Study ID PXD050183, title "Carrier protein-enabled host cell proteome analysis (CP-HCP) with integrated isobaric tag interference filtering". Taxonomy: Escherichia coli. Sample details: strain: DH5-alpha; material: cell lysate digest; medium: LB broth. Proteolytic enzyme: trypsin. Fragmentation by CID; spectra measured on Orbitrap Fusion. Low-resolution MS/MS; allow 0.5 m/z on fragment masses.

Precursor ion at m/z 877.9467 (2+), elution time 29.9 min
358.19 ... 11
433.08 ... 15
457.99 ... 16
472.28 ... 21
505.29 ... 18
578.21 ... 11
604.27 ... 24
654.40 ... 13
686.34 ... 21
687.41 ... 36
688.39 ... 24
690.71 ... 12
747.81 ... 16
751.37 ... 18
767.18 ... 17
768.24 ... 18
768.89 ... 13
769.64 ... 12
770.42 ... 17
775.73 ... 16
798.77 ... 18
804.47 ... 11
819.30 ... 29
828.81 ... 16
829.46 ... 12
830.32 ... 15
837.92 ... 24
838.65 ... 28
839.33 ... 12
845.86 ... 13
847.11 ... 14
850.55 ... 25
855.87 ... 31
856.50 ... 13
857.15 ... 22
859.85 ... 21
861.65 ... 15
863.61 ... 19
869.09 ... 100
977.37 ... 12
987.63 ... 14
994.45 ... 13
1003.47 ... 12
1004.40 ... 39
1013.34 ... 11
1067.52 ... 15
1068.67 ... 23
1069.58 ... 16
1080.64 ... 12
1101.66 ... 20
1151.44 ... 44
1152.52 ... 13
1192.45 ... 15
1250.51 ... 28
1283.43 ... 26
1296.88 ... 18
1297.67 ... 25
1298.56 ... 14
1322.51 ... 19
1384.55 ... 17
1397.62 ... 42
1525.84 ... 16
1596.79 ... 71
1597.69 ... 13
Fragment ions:
472.28  y4
1004.40  y9
1151.44  y10 +F
1250.51  y11 +V
1397.62  y12 +F
358.19  b1 +(+229.16)-Q
505.29  b2 +F
604.27  b3 +V
751.37  b4 +F
994.45  b7 +GGE
1283.43  b9 +C(+57.02)E
1384.55  b10 +T
977.37  b7-17
869.09  precursor-18(2+)
1152.52  y10+i
Top hit: (+229.16)-QFVFGGEC(+57.02)ETPVR
Est. probability: 99%
Modified residues: a TMT 6/10/11-plex tag on the N-terminus and carbamidomethylation on C8; Monoisotopic mass: 1753.8660 Da; Mass error: +7.3 ppm; From protein: Fructokinase (mak, P23917); Location: 270-282; Organism: Escherichia coli; Order not fixed by the main ion series: G5-E7, C8-E9, P11-R13